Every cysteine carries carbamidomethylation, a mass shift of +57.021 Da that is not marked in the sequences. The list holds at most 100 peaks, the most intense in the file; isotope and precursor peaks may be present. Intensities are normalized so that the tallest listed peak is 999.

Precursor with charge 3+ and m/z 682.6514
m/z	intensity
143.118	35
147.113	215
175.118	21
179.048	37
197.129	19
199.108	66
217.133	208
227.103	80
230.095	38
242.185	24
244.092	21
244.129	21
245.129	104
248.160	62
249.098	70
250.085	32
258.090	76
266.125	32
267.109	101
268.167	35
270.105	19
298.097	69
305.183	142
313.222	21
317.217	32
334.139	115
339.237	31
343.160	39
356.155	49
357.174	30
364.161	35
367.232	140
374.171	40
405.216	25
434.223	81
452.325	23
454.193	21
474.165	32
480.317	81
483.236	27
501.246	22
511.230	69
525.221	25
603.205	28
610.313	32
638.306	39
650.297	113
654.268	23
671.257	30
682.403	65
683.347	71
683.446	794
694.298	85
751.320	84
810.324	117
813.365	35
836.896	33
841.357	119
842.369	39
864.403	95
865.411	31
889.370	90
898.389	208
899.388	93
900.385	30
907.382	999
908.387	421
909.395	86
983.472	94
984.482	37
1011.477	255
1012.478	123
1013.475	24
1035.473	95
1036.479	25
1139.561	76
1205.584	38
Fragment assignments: y1 +K at 147.113; y2 +T at 248.160; y3 +G at 305.183; y4 +E at 434.223; y6 +SE at 650.297; y7 +C at 810.324; y8 +P at 907.382; y8(2+) at 454.193; y9 +K at 1035.473; y11 +GI at 1205.584; y15(2+) at 836.896; b2 +FP at 245.129; b3 +E at 374.171; b4 +H at 511.230; b5 +C at 671.257; b7 +GI at 841.357; b8 +G at 898.389; b9 +I at 1011.477; b10 +K at 1139.561; y8-18 at 889.370; b3-18 at 356.155; a2 at 217.133; a4 at 483.236; a7 at 813.365; a9 at 983.472; internal-PE-28 at 199.108; internal-PE at 227.103; internal-PC-28 at 230.095; internal-IK at 242.185; internal-EH-18 at 249.098; internal-PC at 258.090; internal-EH at 267.109; internal-HC at 298.097; internal-IKP at 339.237; internal-PEH at 364.161; internal-PCSE at 474.165; internal-PCSEE at 603.205; internal-PEHCGI at 694.298; b8 M+1 at 899.388; b8 M+2 at 900.385; y8 M+1 at 908.387; y8 M+2 at 909.395; a9 M+1 at 984.482; b9 M+1 at 1012.478; b9 M+2 at 1013.475; y9 M+1 at 1036.479
Matches: {"FPEHCGIGIKPCSEEGTK": "99%"}
Modifications: only the fixed ones
Elemental formula: C87H136N24O29S2
Mass error: -1.1 ppm
Intensity explained: 70%
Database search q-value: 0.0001
Taxon: Escherichia coli
Observed mass: 2044.932 Da

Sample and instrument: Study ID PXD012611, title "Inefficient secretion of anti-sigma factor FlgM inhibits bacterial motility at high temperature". Organism of origin: Escherichia coli. The study compares the proteome and transcriptome of Escherichia coli grown at 37°C and at febrile 42°C to explain why motility drops at high temperature. Proteomes were measured by data-independent acquisition, with a project-specific spectral library built from a pooled peptide sample split into high-pH fractions. Experimental condition: run type: fraction series; material: cells; pool: peptides of all growth temperatures (37°C and 42°C); extract: high pH reversed-phase peptide fraction. Cleaved with trypsin. Instrument | Q Exactive.